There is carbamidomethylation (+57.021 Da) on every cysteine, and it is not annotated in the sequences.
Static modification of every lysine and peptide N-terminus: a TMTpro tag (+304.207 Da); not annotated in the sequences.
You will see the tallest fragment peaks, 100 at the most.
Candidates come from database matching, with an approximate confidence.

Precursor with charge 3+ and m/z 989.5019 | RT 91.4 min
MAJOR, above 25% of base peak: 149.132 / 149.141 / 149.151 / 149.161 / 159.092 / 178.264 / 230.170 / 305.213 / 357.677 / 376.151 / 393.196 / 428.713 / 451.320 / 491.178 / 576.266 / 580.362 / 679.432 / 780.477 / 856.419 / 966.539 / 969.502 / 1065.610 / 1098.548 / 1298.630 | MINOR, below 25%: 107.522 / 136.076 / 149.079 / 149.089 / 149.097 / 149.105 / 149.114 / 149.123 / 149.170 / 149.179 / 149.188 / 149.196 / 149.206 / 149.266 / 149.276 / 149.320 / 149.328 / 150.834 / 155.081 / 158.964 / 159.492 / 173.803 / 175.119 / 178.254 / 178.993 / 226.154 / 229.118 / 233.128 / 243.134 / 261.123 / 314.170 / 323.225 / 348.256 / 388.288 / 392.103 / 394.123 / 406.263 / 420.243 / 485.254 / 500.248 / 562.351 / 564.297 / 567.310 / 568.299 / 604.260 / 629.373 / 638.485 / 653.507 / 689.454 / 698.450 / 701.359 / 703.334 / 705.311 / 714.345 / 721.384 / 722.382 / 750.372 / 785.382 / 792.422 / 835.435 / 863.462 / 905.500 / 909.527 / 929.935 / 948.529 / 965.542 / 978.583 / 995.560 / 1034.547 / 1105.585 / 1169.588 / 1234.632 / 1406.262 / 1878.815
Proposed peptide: DFM(ox)AALEAEPYDDIVGETVEK
Probability: 0.99
Modified residues: oxidation on M3 | Formula: C119[13C]14H206N24[15N]4O45S | Calculated mass: 2965.4764 Da
Assignments: 491.178 is int. PYDD; 580.362 is y2; 856.419 is b5; 451.320 is y1; 966.539 is y6; 1298.630 is b9; 1098.548 is b7; 679.432 is y3; 376.151 is int. PYD; 305.213 is tag ion; 1065.610 is y7; 780.477 is y4; 969.502 is b6; 785.382 is b4; 604.260 is int. PYDDI; 562.351 is y2-18; 1169.588 is b8; 136.076 is Y immonium; 1034.547 is b7-64; 1234.632 is b9-64; 714.345 is b3; 567.310 is b2; 420.243 is b1; 314.170 is int. ALE; 905.500 is b6-64; 394.123 is int. YDD; 1105.585 is b8-64; 909.527 is y5; 948.529 is y6-18; 792.422 is b5-64; 703.334 is int. PYDDIV; 721.384 is b4-64

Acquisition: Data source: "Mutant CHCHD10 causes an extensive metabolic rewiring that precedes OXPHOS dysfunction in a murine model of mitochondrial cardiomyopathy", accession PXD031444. The sample originates from Mus musculus. Sample conditions: material: heart. The enzyme used for digestion was trypsin. Note that the data were acquired on Orbitrap Fusion Lumos with HCD fragmentation.